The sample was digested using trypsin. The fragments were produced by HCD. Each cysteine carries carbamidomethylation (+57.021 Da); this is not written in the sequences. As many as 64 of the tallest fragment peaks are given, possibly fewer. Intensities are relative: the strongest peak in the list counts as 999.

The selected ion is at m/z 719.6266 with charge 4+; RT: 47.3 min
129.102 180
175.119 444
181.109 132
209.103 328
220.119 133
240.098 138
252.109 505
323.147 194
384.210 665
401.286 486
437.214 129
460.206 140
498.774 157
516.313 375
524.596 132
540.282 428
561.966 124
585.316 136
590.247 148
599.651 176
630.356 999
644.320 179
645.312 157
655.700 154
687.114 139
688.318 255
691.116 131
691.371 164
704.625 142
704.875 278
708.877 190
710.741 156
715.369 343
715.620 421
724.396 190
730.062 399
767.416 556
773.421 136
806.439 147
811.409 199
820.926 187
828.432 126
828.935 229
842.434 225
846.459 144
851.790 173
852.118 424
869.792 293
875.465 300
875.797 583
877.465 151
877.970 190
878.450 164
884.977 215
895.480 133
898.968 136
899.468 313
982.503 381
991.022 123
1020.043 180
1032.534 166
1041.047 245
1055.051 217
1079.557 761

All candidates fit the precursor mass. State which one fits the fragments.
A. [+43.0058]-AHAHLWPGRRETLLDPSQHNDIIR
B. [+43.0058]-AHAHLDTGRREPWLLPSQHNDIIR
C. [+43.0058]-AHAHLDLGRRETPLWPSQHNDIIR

It is B, [+43.0058]-AHAHLDTGRREPWLLPSQHNDIIR.

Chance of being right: 0.99
Identified fragments: y1+ = 175.119 | internal HA-CO = 181.109 | internal HA = 209.103 | b2+ = 252.109 | b3+ = 323.147 | y6++ = 384.210 | y3+ = 401.286 | internal AHLD = 437.214 | b4+ = 460.206 | y4+ = 516.313 | y9++ = 540.282 | b15+++ = 599.651 | y5+ = 630.356 | b11++ = 644.320 | b6+ = 688.318 | y23++++ = 691.116 | y23++++ 13C = 691.371 | p-NH3++++ = 715.369 | p-NH3++++ 13C = 715.620 | y18+++ = 730.062 | y6+ = 767.416 | b14++ = 842.434 | y21+++ = 851.790 | y21+++ 13C = 852.118 | y22+++ = 875.465 | y22+++ 13C = 875.797 | y7-H2O+ = 877.465 | y7-NH3+ = 878.450 | y7+ = 895.480 | b15++ = 898.968 | y8+ = 982.503 | b17++ = 991.022 | b18++ = 1055.051 | y9+ = 1079.557